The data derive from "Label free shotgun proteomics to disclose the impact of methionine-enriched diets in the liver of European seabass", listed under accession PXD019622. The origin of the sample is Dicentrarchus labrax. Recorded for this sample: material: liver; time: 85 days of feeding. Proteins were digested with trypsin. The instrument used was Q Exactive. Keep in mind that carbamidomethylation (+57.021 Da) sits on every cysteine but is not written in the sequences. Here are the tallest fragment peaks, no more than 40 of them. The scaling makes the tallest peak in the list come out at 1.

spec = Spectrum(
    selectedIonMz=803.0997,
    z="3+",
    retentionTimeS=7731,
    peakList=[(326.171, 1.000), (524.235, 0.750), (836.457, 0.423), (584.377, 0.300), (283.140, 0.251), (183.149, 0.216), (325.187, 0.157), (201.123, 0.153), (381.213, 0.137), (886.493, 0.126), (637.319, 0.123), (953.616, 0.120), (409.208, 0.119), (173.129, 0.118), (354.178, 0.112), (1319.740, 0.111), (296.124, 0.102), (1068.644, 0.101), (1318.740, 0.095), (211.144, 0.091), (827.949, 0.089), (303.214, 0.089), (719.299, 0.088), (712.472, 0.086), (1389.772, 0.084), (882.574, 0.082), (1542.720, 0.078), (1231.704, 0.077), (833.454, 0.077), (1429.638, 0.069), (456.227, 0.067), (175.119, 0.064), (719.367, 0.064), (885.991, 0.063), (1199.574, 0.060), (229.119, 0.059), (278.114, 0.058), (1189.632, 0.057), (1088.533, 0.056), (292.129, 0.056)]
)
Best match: (-17.03)-QSPIDIVPGQASYDAGLKPLNLK
Match confidence: 99%
Theoretical neutral mass: 2406.2795 Da; Error: -0.9 ppm; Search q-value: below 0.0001; Precursor neutral mass: 2406.277 Da
Assignments:
ion	m/z
internal PI-CO	183.149
internal ID-CO	201.123
internal PI	211.144
internal ID	229.119
b3-H2O	278.114
internal PGQ	283.140
b3	296.124
internal PLN	325.187
internal PID	326.171
internal PGQA	354.178
a4	381.213
b4	409.208
b5	524.235
y5	584.377
b6	637.319
y6	712.472
b7-NH3	719.367
y16-NH3²⁺	827.949
y16²⁺	836.457
y8	882.574
y17²⁺	885.991
y17²⁺ iso1	886.493
y9	953.616
y10	1068.644
y11	1231.704
y12	1318.740
y12 iso1	1319.740
y13	1389.772